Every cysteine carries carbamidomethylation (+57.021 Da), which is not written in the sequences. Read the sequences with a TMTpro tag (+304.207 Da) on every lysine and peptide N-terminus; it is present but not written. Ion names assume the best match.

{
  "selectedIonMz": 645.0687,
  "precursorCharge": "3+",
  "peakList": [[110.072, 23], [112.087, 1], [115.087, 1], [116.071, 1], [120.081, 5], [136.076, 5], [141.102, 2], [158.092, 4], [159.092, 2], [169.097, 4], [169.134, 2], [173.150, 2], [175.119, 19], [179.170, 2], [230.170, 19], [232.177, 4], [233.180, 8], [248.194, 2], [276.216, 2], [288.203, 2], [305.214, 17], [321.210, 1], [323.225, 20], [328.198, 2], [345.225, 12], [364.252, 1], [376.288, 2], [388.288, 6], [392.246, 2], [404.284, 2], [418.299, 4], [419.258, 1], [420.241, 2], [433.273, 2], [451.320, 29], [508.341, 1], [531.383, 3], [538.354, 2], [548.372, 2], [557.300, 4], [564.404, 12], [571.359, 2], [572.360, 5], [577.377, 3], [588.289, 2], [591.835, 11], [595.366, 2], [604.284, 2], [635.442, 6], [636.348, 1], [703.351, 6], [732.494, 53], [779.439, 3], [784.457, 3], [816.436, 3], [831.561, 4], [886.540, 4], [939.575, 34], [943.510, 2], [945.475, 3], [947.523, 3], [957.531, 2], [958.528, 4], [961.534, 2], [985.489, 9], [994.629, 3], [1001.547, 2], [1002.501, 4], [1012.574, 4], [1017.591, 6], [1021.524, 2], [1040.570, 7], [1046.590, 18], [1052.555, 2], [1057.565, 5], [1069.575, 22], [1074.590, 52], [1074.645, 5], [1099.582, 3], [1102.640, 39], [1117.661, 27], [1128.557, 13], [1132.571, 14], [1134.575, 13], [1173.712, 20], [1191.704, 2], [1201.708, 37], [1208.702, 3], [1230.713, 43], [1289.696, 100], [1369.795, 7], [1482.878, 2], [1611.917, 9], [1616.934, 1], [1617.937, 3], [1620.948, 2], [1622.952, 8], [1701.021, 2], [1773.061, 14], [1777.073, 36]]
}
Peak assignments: 451.320 = y1 +K | 564.404 = y2 +L | 635.442 = y3 +A | 732.494 = y4 +P | 831.561 = y5 +V | 994.629 = y6 +Y | 392.246 = b1 +S | 939.575 = b3 +KD | 1102.640 = b4 +Y | 1201.708 = b5 +V | 1369.795 = b7 +PA | 1482.878 = b8 +L | 364.252 = a1 | 1074.645 = a4 | 1173.712 = a5 | 136.076 = imm(Y) | 305.214 = whole tag
Proposed sequence: SKDYVPALK
Probability: 99%
Modifications: only the fixed ones; Formula: C71[13C]21H152N14[15N]6O23; Theoretical neutral mass: 1932.1866 Da; Error: -1.2 ppm; Share of listed intensity explained: 29%; Bond coverage: 7 of 8; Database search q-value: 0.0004; Protein's organism: Python bivittatus; Measured neutral mass: 1932.184 Da; Stretches of unproven order: K2-D3

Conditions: Sampled organism(s): Python bivittatus. The peptides result from digestion with trypsin. Data acquired on Q Exactive HF-X. The software merged each recognised isotope cluster into one peak at charge 1.